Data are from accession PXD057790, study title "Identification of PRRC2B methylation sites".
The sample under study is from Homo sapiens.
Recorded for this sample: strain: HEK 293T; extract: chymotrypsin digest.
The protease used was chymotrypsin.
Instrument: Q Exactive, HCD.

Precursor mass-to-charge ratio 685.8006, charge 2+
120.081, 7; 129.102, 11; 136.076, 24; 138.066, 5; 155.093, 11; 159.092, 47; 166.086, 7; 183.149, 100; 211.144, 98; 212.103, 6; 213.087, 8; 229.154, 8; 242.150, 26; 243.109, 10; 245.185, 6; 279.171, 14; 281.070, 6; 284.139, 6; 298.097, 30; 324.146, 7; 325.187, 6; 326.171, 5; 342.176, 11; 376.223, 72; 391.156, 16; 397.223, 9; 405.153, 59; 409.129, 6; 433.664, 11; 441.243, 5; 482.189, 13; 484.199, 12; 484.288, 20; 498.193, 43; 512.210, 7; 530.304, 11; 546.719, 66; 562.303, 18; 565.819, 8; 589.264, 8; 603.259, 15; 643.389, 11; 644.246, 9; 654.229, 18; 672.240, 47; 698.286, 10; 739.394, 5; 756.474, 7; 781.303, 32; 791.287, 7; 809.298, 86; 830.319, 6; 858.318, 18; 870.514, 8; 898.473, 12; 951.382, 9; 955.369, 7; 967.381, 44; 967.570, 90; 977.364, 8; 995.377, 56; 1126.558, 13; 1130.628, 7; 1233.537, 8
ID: HC[Carbamidomethyl]ESSAHWPIF - 0.99
Modifications: carbamidomethylation on C2
Share of listed intensity explained: 67%
Protein: Eukaryotic translation initiation factor 3 subunit B (EIF3B, P55884)
Position in protein: 419-429
Explained peaks: y1 = 166.086 | y2 = 279.171 | y3 = 376.223 | y4 = 562.303 | y10 = 1233.537 | b2 = 298.097 | b6 = 672.240 | b7 = 809.298 | b7^2 = 405.153 | b8 = 995.377 | b8^2 = 498.193 | b9^2 = 546.719 | b10^2 = 603.259 | b3-H2O = 409.129 | b6-H2O = 654.229 | b7-H2O = 791.287 | b8-H2O = 977.364 | a6 = 644.246 | a7 = 781.303 | a8 = 967.381 | int PI-CO = 183.149 | int PI = 211.144 | int WP = 284.139 | int HW = 324.146 | int WPI = 397.223 | immonium F = 120.081 | immonium W = 159.092